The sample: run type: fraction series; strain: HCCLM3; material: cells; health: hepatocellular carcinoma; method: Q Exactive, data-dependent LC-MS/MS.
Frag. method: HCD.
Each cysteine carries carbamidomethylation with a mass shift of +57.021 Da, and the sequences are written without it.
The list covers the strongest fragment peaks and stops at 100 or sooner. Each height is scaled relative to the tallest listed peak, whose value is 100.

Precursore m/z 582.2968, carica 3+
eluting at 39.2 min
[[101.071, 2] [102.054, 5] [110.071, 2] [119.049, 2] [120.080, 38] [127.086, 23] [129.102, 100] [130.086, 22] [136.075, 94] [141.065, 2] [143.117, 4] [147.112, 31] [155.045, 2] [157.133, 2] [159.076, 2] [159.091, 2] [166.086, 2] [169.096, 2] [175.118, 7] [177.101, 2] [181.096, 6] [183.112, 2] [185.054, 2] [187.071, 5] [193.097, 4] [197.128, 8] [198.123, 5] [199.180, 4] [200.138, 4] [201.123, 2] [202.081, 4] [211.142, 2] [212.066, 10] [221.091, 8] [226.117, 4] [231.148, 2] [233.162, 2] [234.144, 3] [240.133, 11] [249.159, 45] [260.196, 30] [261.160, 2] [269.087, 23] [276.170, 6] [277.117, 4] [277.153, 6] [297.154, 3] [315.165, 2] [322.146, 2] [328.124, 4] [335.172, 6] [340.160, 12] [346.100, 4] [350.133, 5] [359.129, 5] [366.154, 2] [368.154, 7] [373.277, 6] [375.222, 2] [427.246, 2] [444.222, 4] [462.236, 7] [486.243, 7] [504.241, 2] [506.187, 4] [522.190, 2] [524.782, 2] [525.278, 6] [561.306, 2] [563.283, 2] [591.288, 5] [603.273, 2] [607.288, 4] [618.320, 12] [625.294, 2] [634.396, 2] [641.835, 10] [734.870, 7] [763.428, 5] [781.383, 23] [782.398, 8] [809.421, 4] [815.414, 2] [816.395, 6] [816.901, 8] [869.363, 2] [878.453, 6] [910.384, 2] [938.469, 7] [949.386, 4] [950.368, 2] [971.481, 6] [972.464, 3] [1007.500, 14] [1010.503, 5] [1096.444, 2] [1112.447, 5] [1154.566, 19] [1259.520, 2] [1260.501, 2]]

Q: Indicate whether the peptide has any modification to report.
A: Modifications to report: none.

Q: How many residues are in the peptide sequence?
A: Its length is 14 residues.

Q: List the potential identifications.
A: IYGEKFEDENFILK
Conf.: firm
Competing matches: none close

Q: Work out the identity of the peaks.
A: 129.102 (y1-H2O); 136.075 (immonium Y); 249.159 (a2); 120.080 (immonium F); 147.112 (y1); 260.196 (y2); 130.086 (y1-NH3); 1154.566 (y9); 1007.500 (y8); 641.835 (y10++); 221.091 (YG internal); 816.901 (y13++ 13C); 734.870 (y12++); 462.236 (GEKF internal); 277.153 (b2); 373.277 (y3); 816.395 (y13++); 276.170 (KF internal); 878.453 (y7); 763.428 (y6); 350.133 (YGE internal); 102.054 (immonium E); 187.071 (GE internal); 193.097 (YG-CO internal); 506.187 (DENF internal); 277.117 (FE internal); 297.154 (GEK-H2O internal); 315.165 (GEK internal); 159.076 (GE-CO internal); 504.241 (ENFI internal); 233.162 (FI-CO internal); 261.160 (FI internal); 634.396 (y5)

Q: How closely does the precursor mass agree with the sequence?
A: Calculated m/z 582.2979 implies an error of -1.9 ppm.

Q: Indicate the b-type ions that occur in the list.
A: b2.

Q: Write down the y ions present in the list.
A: y1, y2, y3, y5, y6, y7, y8, y9, y10, y12 and y13.